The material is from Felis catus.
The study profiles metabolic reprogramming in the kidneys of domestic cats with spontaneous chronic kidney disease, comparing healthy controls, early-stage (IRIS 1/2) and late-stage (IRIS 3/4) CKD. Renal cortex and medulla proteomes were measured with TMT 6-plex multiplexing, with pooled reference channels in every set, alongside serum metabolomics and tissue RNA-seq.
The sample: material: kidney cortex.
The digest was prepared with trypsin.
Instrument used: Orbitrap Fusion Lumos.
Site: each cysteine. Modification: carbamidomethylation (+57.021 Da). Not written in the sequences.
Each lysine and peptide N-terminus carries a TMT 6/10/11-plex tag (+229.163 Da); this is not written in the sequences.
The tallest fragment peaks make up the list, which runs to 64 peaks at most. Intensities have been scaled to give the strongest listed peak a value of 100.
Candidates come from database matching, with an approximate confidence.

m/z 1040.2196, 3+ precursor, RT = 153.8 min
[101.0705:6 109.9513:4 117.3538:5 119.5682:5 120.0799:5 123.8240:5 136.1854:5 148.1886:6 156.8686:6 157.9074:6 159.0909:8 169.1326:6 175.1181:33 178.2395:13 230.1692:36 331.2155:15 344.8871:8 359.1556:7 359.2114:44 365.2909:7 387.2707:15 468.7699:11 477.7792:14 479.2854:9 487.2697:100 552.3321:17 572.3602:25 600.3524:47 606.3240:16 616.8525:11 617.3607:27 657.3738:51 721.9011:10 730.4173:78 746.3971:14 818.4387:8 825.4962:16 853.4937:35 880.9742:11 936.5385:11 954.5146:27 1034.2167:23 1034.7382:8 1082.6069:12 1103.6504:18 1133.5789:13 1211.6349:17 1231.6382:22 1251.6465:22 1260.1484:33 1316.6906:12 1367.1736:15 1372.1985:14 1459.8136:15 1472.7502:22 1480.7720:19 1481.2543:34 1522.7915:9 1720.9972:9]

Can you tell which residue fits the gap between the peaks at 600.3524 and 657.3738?
The residue matching the gap of 57.0214 is glycine (G), residue mass 57.0215.

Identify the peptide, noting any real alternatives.
EQIGPVTQEFWDNLEKETEVLR (prob. 99%)

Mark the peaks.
{"imm. Q": 101.0705, "imm. F": 120.0799, "imm. W": 159.0909, "y1": 175.1181, "tag ion": 230.1692, "a1": 331.2155, "int. TQE": 359.1556, "b1": 359.2114, "y3": 387.2707, "b2": 487.2697, "y7^2": 552.3321, "a3": 572.3602, "b3": 600.3524, "y8^2": 616.8525, "y5": 617.3607, "b4": 657.3738, "y10-NH3^2": 721.9011, "y10^2": 730.4173, "y6": 746.3971, "a6": 825.4962, "b6": 853.4937, "y12^2": 880.9742, "b7-H2O": 936.5385, "parent-H2O^3": 1034.2167, "b8": 1082.6069, "y7": 1103.6504, "y16^2": 1133.5789, "b9": 1211.6349, "y18^2": 1231.6382, "b17^2": 1251.6465, "y19^2": 1260.1484, "y20^2": 1316.6906, "y21-NH3^2": 1372.1985, "y10": 1459.8136}

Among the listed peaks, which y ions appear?
y1, y3, y5, y6, y7, y8, y10, y12, y16, y18, y19 and y20.

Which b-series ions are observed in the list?
b1, b2, b3, b4, b6, b8, b9 and b17.